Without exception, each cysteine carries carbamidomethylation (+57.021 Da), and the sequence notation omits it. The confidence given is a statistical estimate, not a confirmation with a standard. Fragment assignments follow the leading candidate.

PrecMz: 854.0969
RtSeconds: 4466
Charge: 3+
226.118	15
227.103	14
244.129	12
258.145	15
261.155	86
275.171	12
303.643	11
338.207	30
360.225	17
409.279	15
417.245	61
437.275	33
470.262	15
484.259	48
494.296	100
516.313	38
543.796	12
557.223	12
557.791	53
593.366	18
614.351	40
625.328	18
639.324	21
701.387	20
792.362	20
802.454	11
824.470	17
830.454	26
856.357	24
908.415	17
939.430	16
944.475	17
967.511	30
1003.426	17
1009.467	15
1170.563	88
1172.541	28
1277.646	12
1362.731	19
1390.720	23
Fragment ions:
275.171 y2
614.351 y5
701.387 y6
944.475 y8
1170.563 y10
830.454 b7
967.511 b8
484.259 b8²⁺
557.791 b9²⁺
1277.646 b10
639.324 b10²⁺
1390.720 b11
258.145 y2-NH3
802.454 a7
1362.731 a11
557.223 int. PENES
Likeliest peptide: YSNLRPVHFYIPENESPLEQK 90%
Modifications: none; Formula: C117H174N30O35; Monoisotopic mass: 2559.2758 Da; Precursor mass error: -2.7 ppm; Matched intensity: 41%; Cleavages seen: 9 of 20; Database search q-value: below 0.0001; Taxon: Homo sapiens; Neutral mass: 2559.269 Da; Order taken from the database: Y1-V7, P12-E13, N14-E15, P17-E19, Q20-K21

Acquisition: Organisms in this study: Caenorhabditis elegans and Homo sapiens. Protease: trypsin. Fragmentation: HCD; instrument: Q Exactive HF.